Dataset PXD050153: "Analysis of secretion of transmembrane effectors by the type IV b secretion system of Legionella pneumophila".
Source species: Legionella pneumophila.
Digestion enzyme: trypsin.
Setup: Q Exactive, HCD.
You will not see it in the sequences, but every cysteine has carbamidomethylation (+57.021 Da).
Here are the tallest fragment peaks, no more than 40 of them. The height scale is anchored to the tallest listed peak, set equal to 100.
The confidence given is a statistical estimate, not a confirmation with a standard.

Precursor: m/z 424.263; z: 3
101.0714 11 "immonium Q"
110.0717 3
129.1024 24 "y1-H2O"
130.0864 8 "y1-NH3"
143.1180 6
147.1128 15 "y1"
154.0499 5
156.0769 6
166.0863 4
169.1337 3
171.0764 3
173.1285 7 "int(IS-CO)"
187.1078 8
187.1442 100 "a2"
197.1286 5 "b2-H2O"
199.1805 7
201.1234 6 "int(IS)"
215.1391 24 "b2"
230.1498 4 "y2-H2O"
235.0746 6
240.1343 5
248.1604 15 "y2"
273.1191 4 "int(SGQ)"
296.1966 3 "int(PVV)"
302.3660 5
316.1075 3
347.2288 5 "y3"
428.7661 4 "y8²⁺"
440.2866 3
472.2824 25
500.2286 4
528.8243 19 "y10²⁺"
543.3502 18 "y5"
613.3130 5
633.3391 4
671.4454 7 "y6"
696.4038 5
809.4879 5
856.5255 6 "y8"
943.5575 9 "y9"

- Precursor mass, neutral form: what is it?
  1269.767 Da, i.e. (m/z − 1.00728) × 3.

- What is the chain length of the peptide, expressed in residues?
  Peptide length = 12 residues.

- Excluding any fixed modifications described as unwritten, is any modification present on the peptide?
  No, nothing to report.

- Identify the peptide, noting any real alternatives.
  TLISGQKPVVTK
Reliability: confident

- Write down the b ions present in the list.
  b2.

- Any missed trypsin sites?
  Missed sites: 0.

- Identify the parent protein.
  Large ribosomal subunit protein uL5 (rplE, Q5ZYN1), residues 61 to 72.